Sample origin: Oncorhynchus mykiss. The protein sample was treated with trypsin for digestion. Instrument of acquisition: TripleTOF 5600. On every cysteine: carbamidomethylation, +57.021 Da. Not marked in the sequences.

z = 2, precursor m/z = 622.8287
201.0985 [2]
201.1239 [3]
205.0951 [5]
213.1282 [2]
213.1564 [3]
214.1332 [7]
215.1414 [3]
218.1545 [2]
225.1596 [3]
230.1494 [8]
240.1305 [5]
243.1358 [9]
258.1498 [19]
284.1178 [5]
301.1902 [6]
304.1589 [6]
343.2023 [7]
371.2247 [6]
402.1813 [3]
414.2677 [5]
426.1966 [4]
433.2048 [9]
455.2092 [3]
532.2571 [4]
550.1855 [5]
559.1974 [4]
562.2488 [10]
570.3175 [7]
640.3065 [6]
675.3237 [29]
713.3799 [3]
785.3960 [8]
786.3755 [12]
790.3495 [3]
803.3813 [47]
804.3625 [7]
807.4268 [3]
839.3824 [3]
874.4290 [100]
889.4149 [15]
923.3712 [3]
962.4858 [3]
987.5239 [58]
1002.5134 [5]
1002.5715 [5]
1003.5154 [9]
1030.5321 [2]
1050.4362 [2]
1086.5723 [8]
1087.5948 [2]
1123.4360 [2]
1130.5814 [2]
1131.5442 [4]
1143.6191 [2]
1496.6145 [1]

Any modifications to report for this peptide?
No, none.

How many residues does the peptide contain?
Peptide length = 11 residues.

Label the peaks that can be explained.
y2 +ER 304.16
y3 +E 433.20
y4 +E 562.25
y5 +L 675.32
y6 +Q 803.38
y7 +A 874.43
y8 +L 987.52
y9 +V 1086.57
y10 +G 1143.62
b3 +TGV 258.15
b4 +L 371.22
b6 +AQ 570.32
y6-NH3 786.38
b3-H2O 240.13
a3 230.15
internal-LE 243.14

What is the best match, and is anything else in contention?
* TGVLAQLEEER | 0.99